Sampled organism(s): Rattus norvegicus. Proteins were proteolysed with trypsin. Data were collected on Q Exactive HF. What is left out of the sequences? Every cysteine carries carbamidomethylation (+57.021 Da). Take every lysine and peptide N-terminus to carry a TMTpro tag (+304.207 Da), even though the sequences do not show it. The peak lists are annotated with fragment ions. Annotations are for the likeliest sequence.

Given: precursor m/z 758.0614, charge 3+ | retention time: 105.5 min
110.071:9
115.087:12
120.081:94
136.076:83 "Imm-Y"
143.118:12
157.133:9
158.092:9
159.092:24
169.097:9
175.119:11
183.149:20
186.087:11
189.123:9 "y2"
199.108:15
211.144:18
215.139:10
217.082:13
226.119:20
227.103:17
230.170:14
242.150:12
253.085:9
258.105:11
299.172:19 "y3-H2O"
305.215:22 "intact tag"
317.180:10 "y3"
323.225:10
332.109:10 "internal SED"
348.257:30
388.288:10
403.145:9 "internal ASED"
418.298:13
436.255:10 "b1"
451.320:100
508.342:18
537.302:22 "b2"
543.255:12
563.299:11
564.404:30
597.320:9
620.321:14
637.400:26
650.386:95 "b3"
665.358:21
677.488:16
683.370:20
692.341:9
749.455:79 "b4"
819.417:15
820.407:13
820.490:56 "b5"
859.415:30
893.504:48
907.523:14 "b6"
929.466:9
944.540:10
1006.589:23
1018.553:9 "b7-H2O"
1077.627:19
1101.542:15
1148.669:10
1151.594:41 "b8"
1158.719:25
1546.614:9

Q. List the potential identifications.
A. MTLVASEDYGDTLAAIQGL (99%)